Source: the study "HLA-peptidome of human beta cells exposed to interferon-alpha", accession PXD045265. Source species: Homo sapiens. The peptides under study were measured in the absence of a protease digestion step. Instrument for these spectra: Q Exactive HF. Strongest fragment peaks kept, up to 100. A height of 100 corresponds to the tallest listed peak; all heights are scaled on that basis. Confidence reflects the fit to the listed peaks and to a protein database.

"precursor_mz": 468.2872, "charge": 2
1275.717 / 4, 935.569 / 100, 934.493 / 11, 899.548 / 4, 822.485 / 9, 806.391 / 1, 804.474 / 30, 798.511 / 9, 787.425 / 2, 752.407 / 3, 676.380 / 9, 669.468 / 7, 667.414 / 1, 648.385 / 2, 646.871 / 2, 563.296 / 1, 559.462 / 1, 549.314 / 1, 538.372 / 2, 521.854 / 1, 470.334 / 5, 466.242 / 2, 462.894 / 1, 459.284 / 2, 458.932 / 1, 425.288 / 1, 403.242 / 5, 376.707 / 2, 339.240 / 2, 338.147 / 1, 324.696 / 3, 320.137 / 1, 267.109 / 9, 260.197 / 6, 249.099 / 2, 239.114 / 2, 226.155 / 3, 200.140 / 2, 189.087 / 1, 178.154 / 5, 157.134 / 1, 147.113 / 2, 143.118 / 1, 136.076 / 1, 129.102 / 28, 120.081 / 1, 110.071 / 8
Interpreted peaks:
  260.197 y2+ +KL
  470.334 y4+ +PL
  669.468 y6+ +AK
  798.511 y7+ +E
  267.109 b2+ +HE
  338.147 b3+ +A
  466.242 b4+ +K
  563.296 b5+ +P
  676.380 b6+ +L
  804.474 b7+ +K
  249.099 b2-H2O+
  320.137 b3-H2O+
  239.114 a2+
  648.385 a6+
  459.284 prec-H2O++
  935.569 prec+
  339.240 internal-KPL
  110.071 imm H
Putative peptide: HEAKPLKL
Probability: 0.99
Modified residues: none
Theoretical neutral mass: 934.5600 Da
Error: -0.2 ppm
Share of listed intensity explained: 66%
Protein match: Golgi reassembly-stacking protein 2 (GORASP2, Q9H8Y8)
Taxon: Homo sapiens
Measured neutral mass: 934.560 Da
Order not shown by the fragments: none